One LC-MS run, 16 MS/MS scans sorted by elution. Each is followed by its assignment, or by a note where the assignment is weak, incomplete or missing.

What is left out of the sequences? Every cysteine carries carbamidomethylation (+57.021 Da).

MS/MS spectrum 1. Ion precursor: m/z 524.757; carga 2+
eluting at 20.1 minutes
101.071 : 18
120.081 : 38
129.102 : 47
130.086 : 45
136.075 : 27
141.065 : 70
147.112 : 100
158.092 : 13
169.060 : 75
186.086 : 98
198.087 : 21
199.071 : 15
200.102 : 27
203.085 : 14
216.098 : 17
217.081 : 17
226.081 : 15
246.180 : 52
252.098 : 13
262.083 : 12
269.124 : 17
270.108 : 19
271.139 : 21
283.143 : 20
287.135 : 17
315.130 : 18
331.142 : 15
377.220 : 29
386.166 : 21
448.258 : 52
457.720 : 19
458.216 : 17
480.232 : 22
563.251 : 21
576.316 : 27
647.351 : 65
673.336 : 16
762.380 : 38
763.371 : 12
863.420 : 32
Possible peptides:
- ANTDAQAMVK (99%)
Matched peaks: 101.071 = immonium Q; 129.102 = y1-H2O; 130.086 = y1-NH3; 147.112 = y1; 158.092 = a2; 169.060 = b2-NH3; 186.086 = b2; 198.087 = internal NT-H2O; 199.071 = internal TD-H2O; 200.102 = internal AQ; 203.085 = internal AM; 216.098 = internal NT; 217.081 = internal TD; 246.180 = y2; 269.124 = b3-H2O; 270.108 = b3-NH3; 271.139 = internal AQA; 287.135 = b3; 315.130 = internal DAQ; 331.142 = internal QAM; 377.220 = y3; 386.166 = internal DAQA; 448.258 = y4; 480.232 = y9-H2O(2+); 576.316 = y5; 647.351 = y6; 762.380 = y7; 863.420 = y8

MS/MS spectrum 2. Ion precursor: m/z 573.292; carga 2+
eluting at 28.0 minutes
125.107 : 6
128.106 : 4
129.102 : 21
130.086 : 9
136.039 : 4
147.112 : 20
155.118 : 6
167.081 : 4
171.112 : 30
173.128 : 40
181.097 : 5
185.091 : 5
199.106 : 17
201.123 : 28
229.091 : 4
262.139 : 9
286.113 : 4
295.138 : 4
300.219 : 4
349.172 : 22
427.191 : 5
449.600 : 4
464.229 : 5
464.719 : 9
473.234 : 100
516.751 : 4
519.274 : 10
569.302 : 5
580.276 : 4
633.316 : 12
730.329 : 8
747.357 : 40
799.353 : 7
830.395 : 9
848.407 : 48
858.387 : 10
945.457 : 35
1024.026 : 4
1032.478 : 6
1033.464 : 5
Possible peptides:
- LSPTNNGLSDK (99%)
Matched peaks: 129.102 = y1-H2O; 130.086 = y1-NH3; 147.112 = y1; 167.081 = internal SP-H2O; 171.112 = internal GL; 173.128 = a2; 181.097 = internal PT-H2O; 185.091 = internal SP; 199.106 = internal PT; 201.123 = b2; 229.091 = internal NN; 262.139 = y2; 286.113 = internal NNG; 349.172 = y3; 427.191 = internal PTNN; 464.229 = y9-H2O(2+); 464.719 = y9-NH3(2+); 473.234 = y9(2+); 516.751 = y10(2+); 519.274 = y5; 633.316 = y6; 730.329 = y7-NH3; 747.357 = y7; 830.395 = y8-H2O; 848.407 = y8; 945.457 = y9

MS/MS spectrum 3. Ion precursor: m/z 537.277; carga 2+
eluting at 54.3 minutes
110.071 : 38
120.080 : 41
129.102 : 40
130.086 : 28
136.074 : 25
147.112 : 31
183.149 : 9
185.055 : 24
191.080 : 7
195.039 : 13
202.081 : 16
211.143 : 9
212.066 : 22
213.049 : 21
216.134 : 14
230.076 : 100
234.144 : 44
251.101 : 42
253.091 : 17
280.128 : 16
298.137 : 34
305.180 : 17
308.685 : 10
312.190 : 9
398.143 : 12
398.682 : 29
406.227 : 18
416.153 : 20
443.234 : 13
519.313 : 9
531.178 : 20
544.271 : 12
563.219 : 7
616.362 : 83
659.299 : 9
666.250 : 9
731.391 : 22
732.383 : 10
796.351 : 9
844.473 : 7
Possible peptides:
- DNIDPLTASK (99%)
Matched peaks: 129.102 = y1-H2O; 130.086 = y1-NH3; 147.112 = y1; 183.149 = internal PL-CO; 202.081 = a2; 211.143 = internal PL; 212.066 = b2-H2O; 213.049 = b2-NH3; 216.134 = y2-H2O; 230.076 = b2; 234.144 = y2; 305.180 = y3; 308.685 = y6(2+); 312.190 = internal PLT; 406.227 = y4; 519.313 = y5; 616.362 = y6; 731.391 = y7; 844.473 = y8

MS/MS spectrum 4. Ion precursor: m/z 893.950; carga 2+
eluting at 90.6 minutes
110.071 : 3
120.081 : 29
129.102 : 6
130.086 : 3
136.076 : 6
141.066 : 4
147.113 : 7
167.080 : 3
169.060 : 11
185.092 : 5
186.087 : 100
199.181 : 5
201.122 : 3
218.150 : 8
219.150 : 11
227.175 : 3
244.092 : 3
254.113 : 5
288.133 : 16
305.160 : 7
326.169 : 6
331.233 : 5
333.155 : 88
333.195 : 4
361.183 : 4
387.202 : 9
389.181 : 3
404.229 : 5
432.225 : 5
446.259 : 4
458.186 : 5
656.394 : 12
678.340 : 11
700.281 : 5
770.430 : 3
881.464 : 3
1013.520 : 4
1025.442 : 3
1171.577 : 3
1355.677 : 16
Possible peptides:
- ANFVPSSADQNPIDIAK (99%)
Matched peaks: 120.081 = immonium F; 129.102 = y1-H2O; 130.086 = y1-NH3; 147.113 = y1; 167.080 = internal PS-H2O; 169.060 = b2-NH3; 185.092 = internal PS; 186.087 = b2; 201.122 = y2-NH3; 218.150 = y2; 244.092 = internal DQ; 305.160 = a3; 326.169 = internal PID; 331.233 = y3; 333.155 = b3; 361.183 = internal NFV; 404.229 = a4; 432.225 = b4; 446.259 = y4; 458.186 = internal PSSAD; 656.394 = y6; 678.340 = y13(2+); 770.430 = y7; 881.464 = y8-NH3; 1013.520 = y9; 1171.577 = y11; 1355.677 = y13

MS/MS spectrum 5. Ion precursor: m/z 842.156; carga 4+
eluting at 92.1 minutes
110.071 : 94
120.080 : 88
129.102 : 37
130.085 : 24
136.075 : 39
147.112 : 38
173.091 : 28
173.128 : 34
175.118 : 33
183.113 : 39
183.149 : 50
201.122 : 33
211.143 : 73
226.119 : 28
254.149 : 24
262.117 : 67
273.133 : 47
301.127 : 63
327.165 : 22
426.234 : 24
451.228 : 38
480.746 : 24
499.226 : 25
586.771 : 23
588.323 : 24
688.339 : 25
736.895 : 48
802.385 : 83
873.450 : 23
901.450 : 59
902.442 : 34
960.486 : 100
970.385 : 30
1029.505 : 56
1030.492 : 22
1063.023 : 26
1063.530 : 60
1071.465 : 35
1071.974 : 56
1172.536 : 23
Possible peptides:
- RLM(+15.99)EAANVPLIPGYHGTNQDPEFLHSEADK (60%)
- anything else (40%)
Matched peaks: 110.071 = immonium H; 120.080 = immonium F; 129.102 = y1-H2O; 130.085 = y1-NH3; 136.075 = immonium Y; 147.112 = y1; 451.228 = b8(2+); 586.771 = y10(2+); 688.339 = b6; 802.385 = b7; 873.450 = a8; 901.450 = b8; 1071.465 = y19(2+); 1071.974 = y19(2+) iso1; 1172.536 = y10

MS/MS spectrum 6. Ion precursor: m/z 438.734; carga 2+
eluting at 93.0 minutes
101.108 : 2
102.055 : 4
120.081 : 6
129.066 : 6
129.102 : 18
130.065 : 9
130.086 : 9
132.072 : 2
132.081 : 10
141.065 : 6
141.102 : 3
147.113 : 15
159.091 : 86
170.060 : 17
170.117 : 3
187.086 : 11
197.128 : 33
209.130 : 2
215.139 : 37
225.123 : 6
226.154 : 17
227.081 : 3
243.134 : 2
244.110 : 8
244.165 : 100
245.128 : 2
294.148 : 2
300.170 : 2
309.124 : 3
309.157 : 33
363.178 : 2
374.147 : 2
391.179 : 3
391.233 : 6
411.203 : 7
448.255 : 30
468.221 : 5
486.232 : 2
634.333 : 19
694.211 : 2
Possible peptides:
- ELWGFPK (99%)
Matched peaks: 101.108 = immonium K; 102.055 = a1; 120.081 = immonium F; 129.102 = y1-H2O; 130.086 = y1-NH3; 147.113 = y1; 159.091 = immonium W; 215.139 = a2; 225.123 = b2-H2O; 226.154 = y2-H2O; 243.134 = b2; 244.110 = internal WG; 244.165 = y2; 245.128 = internal FP; 300.170 = internal LW; 309.157 = y5-NH3(2+); 391.233 = y3; 411.203 = b3-H2O; 448.255 = y4; 468.221 = b4-H2O; 486.232 = b4; 634.333 = y5

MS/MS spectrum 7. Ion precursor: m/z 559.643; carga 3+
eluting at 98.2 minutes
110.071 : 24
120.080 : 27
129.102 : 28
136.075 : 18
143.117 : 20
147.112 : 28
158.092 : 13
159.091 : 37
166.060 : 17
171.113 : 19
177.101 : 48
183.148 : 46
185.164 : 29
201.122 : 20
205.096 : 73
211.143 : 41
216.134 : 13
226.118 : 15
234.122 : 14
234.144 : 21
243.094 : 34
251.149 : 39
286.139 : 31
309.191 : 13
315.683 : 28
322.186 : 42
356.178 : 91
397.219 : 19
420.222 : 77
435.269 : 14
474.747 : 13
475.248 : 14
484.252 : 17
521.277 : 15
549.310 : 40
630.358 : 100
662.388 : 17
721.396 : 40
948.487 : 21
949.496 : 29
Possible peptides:
- IHALNIDNGVPIWSK (99%)
Matched peaks: 110.071 = immonium H; 129.102 = y1-H2O; 147.112 = y1; 159.091 = immonium W; 183.148 = internal PI-CO; 211.143 = internal PI; 216.134 = y2-H2O; 234.144 = y2; 251.149 = b2; 315.683 = y5(2+); 322.186 = b3; 397.219 = internal PIW; 420.222 = y3; 435.269 = b4; 474.747 = b9(2+); 475.248 = b9(2+) iso1; 484.252 = internal PIWS; 549.310 = b5; 630.358 = y5; 948.487 = b9

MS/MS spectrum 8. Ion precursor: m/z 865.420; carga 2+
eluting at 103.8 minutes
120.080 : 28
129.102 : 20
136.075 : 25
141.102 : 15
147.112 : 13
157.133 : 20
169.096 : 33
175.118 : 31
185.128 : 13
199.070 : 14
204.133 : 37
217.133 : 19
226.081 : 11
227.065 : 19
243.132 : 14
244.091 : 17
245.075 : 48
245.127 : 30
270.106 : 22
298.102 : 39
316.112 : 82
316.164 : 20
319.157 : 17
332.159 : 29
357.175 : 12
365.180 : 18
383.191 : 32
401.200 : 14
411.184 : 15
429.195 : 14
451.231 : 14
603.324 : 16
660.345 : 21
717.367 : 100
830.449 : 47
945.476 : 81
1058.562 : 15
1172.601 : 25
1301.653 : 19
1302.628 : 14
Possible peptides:
- EDAIENIDIGGPTMVR (99%)
Matched peaks: 157.133 = internal AI-CO; 175.118 = y1; 185.128 = internal AI; 226.081 = internal EN-H2O; 227.065 = b2-H2O; 243.132 = internal IE; 244.091 = internal EN; 245.075 = b2; 298.102 = b3-H2O; 316.112 = b3; 332.159 = internal TMV; 357.175 = internal IEN; 401.200 = a4; 411.184 = b4-H2O; 429.195 = b4; 603.324 = y5; 660.345 = y6; 717.367 = y7; 830.449 = y8; 945.476 = y9; 1058.562 = y10; 1172.601 = y11; 1301.653 = y12

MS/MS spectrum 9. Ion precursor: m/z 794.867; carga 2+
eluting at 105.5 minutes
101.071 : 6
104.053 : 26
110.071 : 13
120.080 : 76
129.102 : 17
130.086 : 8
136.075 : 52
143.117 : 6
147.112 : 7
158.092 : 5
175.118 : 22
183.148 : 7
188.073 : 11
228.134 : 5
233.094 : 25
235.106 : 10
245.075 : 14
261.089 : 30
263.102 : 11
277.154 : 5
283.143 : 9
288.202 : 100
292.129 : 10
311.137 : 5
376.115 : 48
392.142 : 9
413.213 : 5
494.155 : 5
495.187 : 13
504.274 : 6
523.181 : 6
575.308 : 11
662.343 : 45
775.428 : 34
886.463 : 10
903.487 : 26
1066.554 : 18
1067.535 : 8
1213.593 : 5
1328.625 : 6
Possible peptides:
- MEDFYQLSATDIR (99%)
Matched peaks: 101.071 = immonium Q; 104.053 = immonium M; 120.080 = immonium F; 136.075 = immonium Y; 158.092 = y1-NH3; 175.118 = y1; 233.094 = a2; 235.106 = internal DF-CO; 245.075 = internal ED; 261.089 = b2; 263.102 = internal DF; 283.143 = internal FY-CO; 288.202 = y2; 292.129 = internal YQ; 311.137 = internal FY; 376.115 = b3; 392.142 = internal EDF; 495.187 = a4; 504.274 = y4; 523.181 = b4; 575.308 = y5; 662.343 = y6; 775.428 = y7; 886.463 = y8-NH3; 903.487 = y8; 1066.554 = y9

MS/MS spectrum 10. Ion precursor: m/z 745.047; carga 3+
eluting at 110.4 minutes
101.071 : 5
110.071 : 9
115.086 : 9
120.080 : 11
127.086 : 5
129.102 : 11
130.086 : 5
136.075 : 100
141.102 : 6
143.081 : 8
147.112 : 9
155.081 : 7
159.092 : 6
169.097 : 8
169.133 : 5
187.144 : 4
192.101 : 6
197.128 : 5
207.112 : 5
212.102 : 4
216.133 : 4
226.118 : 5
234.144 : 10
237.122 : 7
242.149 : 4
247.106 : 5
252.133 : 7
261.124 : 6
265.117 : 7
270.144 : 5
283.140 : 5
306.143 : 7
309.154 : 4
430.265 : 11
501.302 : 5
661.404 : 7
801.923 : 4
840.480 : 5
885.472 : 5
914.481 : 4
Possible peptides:
- AAYTGPATLQLFDHVM(+15.99)APVSK (90%)
Matched peaks: 101.071 = immonium Q; 110.071 = immonium H; 115.086 = a2; 120.080 = immonium F; 127.086 = internal GP-CO; 129.102 = y1-H2O; 130.086 = y1-NH3; 136.075 = immonium Y; 141.102 = internal PA-CO; 143.081 = b2; 147.112 = y1; 155.081 = internal GP; 169.097 = internal PA; 169.133 = internal PV-CO; 197.128 = internal PV; 216.133 = y2-H2O; 226.118 = internal GPA; 234.144 = y2; 237.122 = internal YT-CO; 242.149 = y5-H2O(2+); 247.106 = internal YT-H2O; 252.133 = internal PAT-H2O; 265.117 = internal YT; 270.144 = internal PAT; 306.143 = b3; 430.265 = y4; 501.302 = y5; 885.472 = y16(2+)

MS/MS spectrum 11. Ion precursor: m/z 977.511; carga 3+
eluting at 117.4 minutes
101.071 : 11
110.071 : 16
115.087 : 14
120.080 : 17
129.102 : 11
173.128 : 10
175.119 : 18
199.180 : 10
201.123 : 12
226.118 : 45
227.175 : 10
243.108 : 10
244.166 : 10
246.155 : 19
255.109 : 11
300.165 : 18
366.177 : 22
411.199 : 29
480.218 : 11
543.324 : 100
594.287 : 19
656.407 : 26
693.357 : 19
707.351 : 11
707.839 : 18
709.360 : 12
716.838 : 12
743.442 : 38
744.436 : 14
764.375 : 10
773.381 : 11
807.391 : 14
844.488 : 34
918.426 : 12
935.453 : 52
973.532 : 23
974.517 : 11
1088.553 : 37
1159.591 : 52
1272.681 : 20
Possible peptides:
- IDHLDVNQPQGQSLLIADETSLPTVAR (99%)
Matched peaks: 101.071 = immonium Q; 110.071 = immonium H; 175.119 = y1; 199.180 = internal LL-CO; 201.123 = a2; 226.118 = internal QP; 227.175 = internal LL; 243.108 = internal NQ; 246.155 = y2; 366.177 = b3; 411.199 = internal QPQG; 543.324 = y5; 594.287 = b5; 656.407 = y6; 693.357 = b6; 707.839 = b13-H2O(2+); 716.838 = b13(2+); 743.442 = y7; 764.375 = b14-H2O(2+); 773.381 = b14(2+); 807.391 = b7; 844.488 = y8; 918.426 = b8-NH3; 935.453 = b8; 973.532 = y9; 1088.553 = y10; 1159.591 = y11; 1272.681 = y12

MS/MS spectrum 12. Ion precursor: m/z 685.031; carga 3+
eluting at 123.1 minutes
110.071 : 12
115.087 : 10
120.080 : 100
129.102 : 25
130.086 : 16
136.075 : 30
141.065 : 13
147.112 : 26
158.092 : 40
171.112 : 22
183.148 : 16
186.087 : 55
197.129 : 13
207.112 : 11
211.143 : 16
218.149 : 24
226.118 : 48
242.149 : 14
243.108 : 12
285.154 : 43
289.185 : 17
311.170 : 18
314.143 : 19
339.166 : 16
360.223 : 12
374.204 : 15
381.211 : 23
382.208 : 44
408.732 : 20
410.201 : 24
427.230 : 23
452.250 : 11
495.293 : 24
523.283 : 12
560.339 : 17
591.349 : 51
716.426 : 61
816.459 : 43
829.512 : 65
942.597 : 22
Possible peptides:
- NAVFTITGAGASFPQPIYAK (90%)
Matched peaks: 120.080 = immonium F; 129.102 = y1-H2O; 130.086 = y1-NH3; 136.075 = immonium Y; 147.112 = y1; 158.092 = a2; 183.148 = internal PI-CO; 186.087 = b2; 211.143 = internal PI; 218.149 = y2; 226.118 = internal PQ; 285.154 = b3; 374.204 = internal PIY; 381.211 = y3; 408.732 = y7(2+); 591.349 = y5; 816.459 = y7
Likely also present: LGANAILGVSLAAAK (2+, m/z 684.91): 171.112 = b2; 242.149 = b3; 289.185 = y3; 360.223 = y4; 427.230 = b5; 560.339 = y6; 716.426 = y8; 829.512 = y9; 942.597 = y10

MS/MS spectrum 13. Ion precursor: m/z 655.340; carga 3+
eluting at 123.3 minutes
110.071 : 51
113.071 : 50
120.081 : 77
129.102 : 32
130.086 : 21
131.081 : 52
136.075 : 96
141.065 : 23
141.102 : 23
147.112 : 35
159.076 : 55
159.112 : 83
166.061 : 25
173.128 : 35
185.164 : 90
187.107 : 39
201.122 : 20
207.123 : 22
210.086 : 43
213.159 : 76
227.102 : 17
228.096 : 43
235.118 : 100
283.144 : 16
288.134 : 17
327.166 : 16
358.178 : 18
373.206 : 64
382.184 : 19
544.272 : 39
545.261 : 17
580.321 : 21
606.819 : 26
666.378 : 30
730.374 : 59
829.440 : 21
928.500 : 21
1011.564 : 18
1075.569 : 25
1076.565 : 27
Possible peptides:
- GTSVYFPHFVVPM(+15.99)LPEK (99%)
Matched peaks: 110.071 = immonium H; 120.081 = immonium F; 129.102 = y1-H2O; 130.086 = y1-NH3; 131.081 = a2; 136.075 = immonium Y; 141.065 = b2-H2O; 147.112 = y1; 159.076 = b2; 187.107 = y3(2+); 207.123 = internal PH-CO; 227.102 = internal PE; 228.096 = b3-H2O; 235.118 = internal PH; 327.166 = b4-H2O; 358.178 = internal PM(+15.99)L; 373.206 = y3; 382.184 = internal FPH; 580.321 = internal PHFVV; 606.819 = y10(2+); 666.378 = y6-CH4SO; 730.374 = y6; 829.440 = y7; 928.500 = y8; 1075.569 = y9; 1076.565 = y9 iso1

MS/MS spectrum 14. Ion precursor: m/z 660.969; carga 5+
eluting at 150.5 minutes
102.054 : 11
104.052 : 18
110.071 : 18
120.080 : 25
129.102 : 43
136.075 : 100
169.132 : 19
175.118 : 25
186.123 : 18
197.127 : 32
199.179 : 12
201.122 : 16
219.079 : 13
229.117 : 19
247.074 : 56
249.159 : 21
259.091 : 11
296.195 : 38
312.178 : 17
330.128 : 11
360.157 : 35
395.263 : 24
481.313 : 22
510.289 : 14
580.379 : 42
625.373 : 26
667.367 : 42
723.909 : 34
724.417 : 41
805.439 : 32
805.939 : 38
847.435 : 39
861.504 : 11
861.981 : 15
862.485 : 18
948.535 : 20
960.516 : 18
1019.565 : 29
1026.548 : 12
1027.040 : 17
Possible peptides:
- GKPVVVIGGGNTAVEEALYLSNIASHVTLVHR (90%)
Matched peaks: 102.054 = immonium E; 110.071 = immonium H; 136.075 = immonium Y; 169.132 = internal PV-CO; 175.118 = y1; 186.123 = b2; 197.127 = internal PV; 201.122 = internal LS; 229.117 = internal VE; 259.091 = internal EE; 296.195 = internal PVV; 312.178 = y2; 330.128 = internal EEA; 395.263 = internal PVVV; 481.313 = b5; 510.289 = y9(2+); 580.379 = b6; 625.373 = y5; 667.367 = y12(2+); 723.909 = y13(2+); 724.417 = y13(2+) iso1; 805.439 = y14(2+); 805.939 = y14(2+) iso1; 861.504 = y7; 861.981 = y15(2+); 862.485 = y15(2+) iso1; 948.535 = y8; 1019.565 = y9; 1026.548 = y18(2+)

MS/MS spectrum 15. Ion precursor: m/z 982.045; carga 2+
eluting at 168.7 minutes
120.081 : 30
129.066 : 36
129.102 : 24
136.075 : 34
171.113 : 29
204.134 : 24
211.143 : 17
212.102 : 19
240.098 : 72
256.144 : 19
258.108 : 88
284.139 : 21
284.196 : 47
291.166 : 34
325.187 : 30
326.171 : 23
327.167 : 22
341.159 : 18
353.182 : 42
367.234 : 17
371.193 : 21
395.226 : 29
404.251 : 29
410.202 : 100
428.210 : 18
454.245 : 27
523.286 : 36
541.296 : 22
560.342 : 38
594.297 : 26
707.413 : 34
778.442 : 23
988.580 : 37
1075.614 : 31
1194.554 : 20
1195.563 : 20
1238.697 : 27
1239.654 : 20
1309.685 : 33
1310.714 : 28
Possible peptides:
- EQIGLLAYSPLAFGVLSGK (99%)
Matched peaks: 120.081 = immonium F; 129.102 = y1-H2O; 136.075 = immonium Y; 171.113 = internal IG; 204.134 = y2; 211.143 = internal PL; 240.098 = b2-H2O; 258.108 = b2; 284.196 = internal IGL; 291.166 = y3; 353.182 = b3-H2O; 371.193 = b3; 404.251 = y4; 410.202 = b4-H2O; 428.210 = b4; 523.286 = b5-H2O; 541.296 = b5; 560.342 = y6; 707.413 = y7; 778.442 = y8; 988.580 = y10; 1075.614 = y11; 1238.697 = y12; 1239.654 = b12-NH3

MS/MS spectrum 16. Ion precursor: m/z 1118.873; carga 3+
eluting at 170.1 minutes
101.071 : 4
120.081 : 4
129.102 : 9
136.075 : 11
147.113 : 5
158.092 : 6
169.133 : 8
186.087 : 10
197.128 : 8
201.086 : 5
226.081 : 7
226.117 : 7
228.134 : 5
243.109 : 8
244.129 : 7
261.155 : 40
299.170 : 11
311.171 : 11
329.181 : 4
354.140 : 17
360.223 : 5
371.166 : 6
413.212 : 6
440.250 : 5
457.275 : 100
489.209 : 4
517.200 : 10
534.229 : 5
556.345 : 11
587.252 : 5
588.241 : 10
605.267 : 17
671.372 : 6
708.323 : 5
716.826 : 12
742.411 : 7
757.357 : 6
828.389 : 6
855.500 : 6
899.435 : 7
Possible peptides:
- QNQYAPMSIAEQAAVIYASNEGYLADVPVNK (90%)
Matched peaks: 101.071 = a1; 129.102 = y1-H2O; 136.075 = immonium Y; 147.113 = y1; 169.133 = internal VP-CO; 197.128 = internal VP; 201.086 = internal AE; 226.081 = b2-NH3; 243.109 = b2; 244.129 = y2-NH3; 261.155 = y2; 311.171 = internal PVN; 354.140 = b3-NH3; 360.223 = y3; 371.166 = b3; 440.250 = y4-NH3; 457.275 = y4; 517.200 = b4-NH3; 534.229 = b4; 556.345 = y5; 587.252 = b5-H2O; 588.241 = b5-NH3; 605.267 = b5; 671.372 = y6; 742.411 = y7; 855.500 = y8

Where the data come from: Digestion: trypsin. Recorded with HCD fragmentation (instrument: Q Exactive).